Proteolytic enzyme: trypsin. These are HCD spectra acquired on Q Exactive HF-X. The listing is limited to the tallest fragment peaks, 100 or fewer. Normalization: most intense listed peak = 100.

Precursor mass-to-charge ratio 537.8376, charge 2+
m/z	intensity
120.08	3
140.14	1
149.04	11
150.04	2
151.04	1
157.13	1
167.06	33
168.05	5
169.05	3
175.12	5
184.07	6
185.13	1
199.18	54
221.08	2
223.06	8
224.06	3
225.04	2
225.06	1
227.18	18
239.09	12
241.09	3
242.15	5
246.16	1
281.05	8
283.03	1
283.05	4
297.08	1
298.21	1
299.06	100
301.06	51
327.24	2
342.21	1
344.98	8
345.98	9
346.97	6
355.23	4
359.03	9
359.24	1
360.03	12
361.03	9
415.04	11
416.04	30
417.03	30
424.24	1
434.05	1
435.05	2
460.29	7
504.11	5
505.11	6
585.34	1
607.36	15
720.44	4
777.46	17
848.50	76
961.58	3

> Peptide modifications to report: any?
No, nothing to report.

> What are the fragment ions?
120.08,Imm-F
175.12,y1
199.18,a2
227.18,b2
242.15,internal IAG
246.16,y2
298.21,b3
327.24,a4
342.21,y3-NH3
355.23,b4
359.24,y3
460.29,y4
607.36,y5
720.44,y6
777.46,y7
848.50,y8
961.58,y9

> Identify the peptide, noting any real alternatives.
LIAGLFTLAR
Assignment confidence: secure, 99%

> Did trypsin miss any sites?
No site was missed.

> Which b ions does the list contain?
b2, b3 and b4.

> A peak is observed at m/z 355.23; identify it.
m/z 355.23, ion b4, the first 4 residues (LIAG), charge 1+.

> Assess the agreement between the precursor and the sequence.
With a calculated m/z of 537.8371, the error comes to +0.9 ppm.